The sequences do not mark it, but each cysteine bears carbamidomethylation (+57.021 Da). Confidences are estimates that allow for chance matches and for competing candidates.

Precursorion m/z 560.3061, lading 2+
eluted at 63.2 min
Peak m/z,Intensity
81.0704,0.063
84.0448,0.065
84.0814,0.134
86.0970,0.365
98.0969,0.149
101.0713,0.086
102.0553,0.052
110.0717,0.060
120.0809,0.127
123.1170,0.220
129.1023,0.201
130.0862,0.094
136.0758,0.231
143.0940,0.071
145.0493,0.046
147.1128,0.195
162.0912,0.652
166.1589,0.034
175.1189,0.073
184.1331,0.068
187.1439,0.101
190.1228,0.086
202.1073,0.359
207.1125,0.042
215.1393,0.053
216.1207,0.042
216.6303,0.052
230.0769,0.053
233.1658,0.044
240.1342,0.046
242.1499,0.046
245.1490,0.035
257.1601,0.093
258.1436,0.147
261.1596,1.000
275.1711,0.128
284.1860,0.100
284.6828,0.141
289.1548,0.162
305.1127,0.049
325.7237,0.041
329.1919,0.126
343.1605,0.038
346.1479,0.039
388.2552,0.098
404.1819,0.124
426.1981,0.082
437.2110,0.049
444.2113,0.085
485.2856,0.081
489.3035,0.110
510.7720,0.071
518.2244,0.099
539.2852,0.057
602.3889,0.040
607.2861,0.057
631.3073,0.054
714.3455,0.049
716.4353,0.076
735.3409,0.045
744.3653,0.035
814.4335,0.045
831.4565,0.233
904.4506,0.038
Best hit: [Delta:H(2)C(2)]-VYDNLTLQK (confidence 85%) / anything else (confidence 15%)
PTMs: an acetaldehyde adduct on the N-terminus
Calculated mass: 1118.5972 Da
Bond coverage: 7 of 8
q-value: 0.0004
From protein: Keratin, type I cytoskeletal 20 (Krt20, Q9D312)
Protein's organism: Mus musculus
Peak identities: 261.1596 = a2, 86.0970 = imm(L/I), 831.4565 = y7, 136.0758 = imm(Y), 129.1023 = y1-18, 147.1128 = y1, 289.1548 = b2, 98.0969 = a1, 258.1436 = y2-17, 84.0814 = imm(K-17), 275.1711 = y2, 404.1819 = b3, 489.3035 = y4, 187.1439 = internal-LT-28, 518.2244 = b4, 388.2552 = y3, 130.0862 = y1-17, 257.1601 = y2-18, 101.0713 = imm(Q), 444.2113 = internal-DNLT, 716.4353 = y6, 84.0448 = imm(Q-17), 631.3073 = b5, 230.0769 = internal-DN, 215.1393 = internal-LT, 714.3455 = b6-18, 242.1499 = internal-LQ, 814.4335 = y7-17, 602.3889 = y5, 343.1605 = internal-DNL

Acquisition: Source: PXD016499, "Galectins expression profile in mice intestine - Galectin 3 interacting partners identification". Sample organism: Mus musculus. Digestion: trypsin. Fragmentation | HCD.